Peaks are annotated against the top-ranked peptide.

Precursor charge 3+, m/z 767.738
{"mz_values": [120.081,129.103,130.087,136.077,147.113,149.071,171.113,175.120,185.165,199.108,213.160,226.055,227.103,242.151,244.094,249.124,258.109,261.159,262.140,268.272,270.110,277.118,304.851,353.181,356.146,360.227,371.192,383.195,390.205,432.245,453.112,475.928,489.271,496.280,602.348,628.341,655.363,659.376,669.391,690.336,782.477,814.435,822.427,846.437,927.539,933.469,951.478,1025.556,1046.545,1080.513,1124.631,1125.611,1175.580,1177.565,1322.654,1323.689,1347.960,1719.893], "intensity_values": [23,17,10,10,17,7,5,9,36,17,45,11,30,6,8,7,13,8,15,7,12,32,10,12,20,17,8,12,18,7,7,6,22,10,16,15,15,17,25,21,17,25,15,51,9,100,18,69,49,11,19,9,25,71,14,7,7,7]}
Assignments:
933.469: y9-H2O
1177.565: y11
1025.556: b11
669.391: b7
356.146: internal PEE
1124.631: b12
951.478: y9
129.103: y1-H2O
659.376: y7
782.477: b8
147.113: y1
602.348: y6
822.427: y8
262.140: y2
258.109: internal AGE
383.195: internal ADVP
1080.513: y10
130.087: y1-NH3
136.077: imm Y
371.192: internal AGEL
244.094: internal GAD
432.245: y4
242.151: internal LGA
Assignment: KAGELGLLGADVPEEYGGLGLDK
Probability: 0.99
Mods: none; Theoretical neutral mass: 2300.1900 Da; Share of listed intensity explained: 46%; Bonds covered: 12 of 22; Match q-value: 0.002; Protein's organism: Bacillus subtilis; Measured neutral mass: 2300.192 Da

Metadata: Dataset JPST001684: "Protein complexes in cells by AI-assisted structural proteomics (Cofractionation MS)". The sample was obtained from Bacillus subtilis subsp. subtilis str. 168. Recorded for this sample: strain: 168. The proteins had been digested by trypsin. Note that the instrument was Q Exactive.